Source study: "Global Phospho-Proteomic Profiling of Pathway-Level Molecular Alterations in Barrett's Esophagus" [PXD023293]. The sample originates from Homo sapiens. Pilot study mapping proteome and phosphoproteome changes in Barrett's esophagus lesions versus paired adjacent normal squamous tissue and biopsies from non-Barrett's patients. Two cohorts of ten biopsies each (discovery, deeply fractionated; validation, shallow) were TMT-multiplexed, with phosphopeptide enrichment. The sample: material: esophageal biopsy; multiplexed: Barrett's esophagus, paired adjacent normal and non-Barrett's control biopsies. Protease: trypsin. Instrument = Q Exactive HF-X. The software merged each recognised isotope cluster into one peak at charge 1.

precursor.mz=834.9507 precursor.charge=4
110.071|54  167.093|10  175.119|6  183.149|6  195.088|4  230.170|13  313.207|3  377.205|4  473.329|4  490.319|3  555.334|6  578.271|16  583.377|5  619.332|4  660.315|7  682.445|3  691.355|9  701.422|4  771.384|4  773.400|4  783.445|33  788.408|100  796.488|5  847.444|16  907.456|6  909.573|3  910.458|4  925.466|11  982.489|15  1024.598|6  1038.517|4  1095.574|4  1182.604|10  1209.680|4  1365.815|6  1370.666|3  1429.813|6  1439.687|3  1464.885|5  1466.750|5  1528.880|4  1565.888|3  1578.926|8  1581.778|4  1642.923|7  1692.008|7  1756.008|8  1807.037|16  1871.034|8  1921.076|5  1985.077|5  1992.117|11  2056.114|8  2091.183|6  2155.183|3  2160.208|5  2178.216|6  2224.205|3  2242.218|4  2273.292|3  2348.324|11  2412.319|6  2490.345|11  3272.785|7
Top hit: (tmt)-M(ox)LEIDPQK(tmt)VNIN(deam)GGAVSLGHPIGMSGAR
Reliability: very high, 99%
Elemental formula: C138[13C]8H244N38[15N]2O44S2 | Precursor error: +0.0 ppm | Explained intensity: 88% | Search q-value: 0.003 | Protein: Acetyl-CoA acetyltransferase, mitochondrial (ACAT1, P24752) | Taxon: Homo sapiens | Neutral mass: 3335.774 Da | Order not fixed by the main ion series: L2-E3, I4-D5, P6-K8, G23-A27
Fragment ions: y(8) (788.408), imm H (110.071), b(5)-CH4SO (783.445), b(5) (847.444), y(6) (578.271), b(12)-CH4SO (1807.037), y(10) (982.489), cleaved tag (230.170), b(19)-CH4SO (2348.324), y(23) (2490.345), y(9) (925.466), b(15)-CH4SO (1992.117), y(12) (1182.604), int(GH-CO) (167.093), y(7) (691.355), b(10)-CH4SO (1578.926), b(11) (1756.008), b(12) (1871.034), b(15) (2056.114), b(11)-CH4SO (1692.008), b(10) (1642.923), y(9)-H2O (907.456), y(1) (175.119), b(8) (1429.813), b(16)-CH4SO (2091.183), b(8)-CH4SO (1365.815), b(3)-CH4SO (555.334), b(17)-CH4SO (2178.216), b(19) (2412.319), b(9)-CH4SO (1464.885), y(16) (1466.750), int(PQK(tmt)VN) (796.488), b(14)-CH4SO (1921.076), b(14) (1985.077), int(PQK(tmt)) (583.377), b(9) (1528.880), y(17) (1581.778), b(3) (619.332), int(GH) (195.088), y(8)-NH3 (771.384), b(1) (377.205), y(11) (1095.574), b(17) (2242.218), int(PQK(tmt)VNI) (909.573), int(PQK(tmt)V) (682.445), b(17)-H2O (2224.205), b(16) (2155.183)